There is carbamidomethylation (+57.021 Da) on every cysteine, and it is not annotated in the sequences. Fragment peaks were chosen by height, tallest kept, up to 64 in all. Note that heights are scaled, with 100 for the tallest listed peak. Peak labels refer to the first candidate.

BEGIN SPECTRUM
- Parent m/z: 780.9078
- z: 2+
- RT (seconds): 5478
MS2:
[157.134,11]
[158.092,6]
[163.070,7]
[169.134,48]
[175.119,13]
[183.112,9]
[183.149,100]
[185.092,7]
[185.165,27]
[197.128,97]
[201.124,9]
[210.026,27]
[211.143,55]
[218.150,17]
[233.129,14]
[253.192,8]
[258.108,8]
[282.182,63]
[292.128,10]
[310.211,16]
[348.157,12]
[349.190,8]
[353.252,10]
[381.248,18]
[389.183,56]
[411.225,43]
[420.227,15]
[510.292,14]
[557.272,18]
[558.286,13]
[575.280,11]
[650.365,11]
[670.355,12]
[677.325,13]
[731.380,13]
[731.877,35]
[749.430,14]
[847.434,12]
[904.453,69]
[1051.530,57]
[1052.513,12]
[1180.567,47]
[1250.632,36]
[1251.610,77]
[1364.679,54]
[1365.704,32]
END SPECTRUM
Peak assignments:
183.149  internal PI-CO
197.128  b2
1251.610  y12
904.453  y9
282.182  internal PIA
1051.530  y10
211.143  internal PI
1364.679  y13
169.134  a2
1180.567  y11
411.225  internal PIAE
381.248  b4
218.150  y2
310.211  b3
420.227  y4
510.292  b5
677.325  y6
731.380  y14++
348.157  internal AEF
847.434  y8
353.252  a4
201.124  y2-NH3
349.190  y3
258.108  internal QE
Top candidate: VPIAEFGGIQEAMAK
Conf.: almost certain
Other contenders: nothing close
Molecular formula: C70H113N17O21S | Calculated monoisotopic mass: 1559.8018 Da | Bond coverage: 11 of 14 | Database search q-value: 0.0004 | Precursor neutral mass: 1559.801 Da

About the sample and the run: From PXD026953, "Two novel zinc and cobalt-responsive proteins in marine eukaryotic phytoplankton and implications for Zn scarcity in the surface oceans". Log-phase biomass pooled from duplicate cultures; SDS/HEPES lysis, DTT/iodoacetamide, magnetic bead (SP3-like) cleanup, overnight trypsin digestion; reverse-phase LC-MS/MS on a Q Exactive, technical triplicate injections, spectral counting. Sample details: organism: Thalassiosira pseudonana; strain: CCMP1335; material: whole cells; treatment: cobalt added (no zinc); time: log phase; medium: EDTA-buffered trace metal seawater medium. Peptides were generated by digestion with trypsin. The instrument in this experiment was Q Exactive.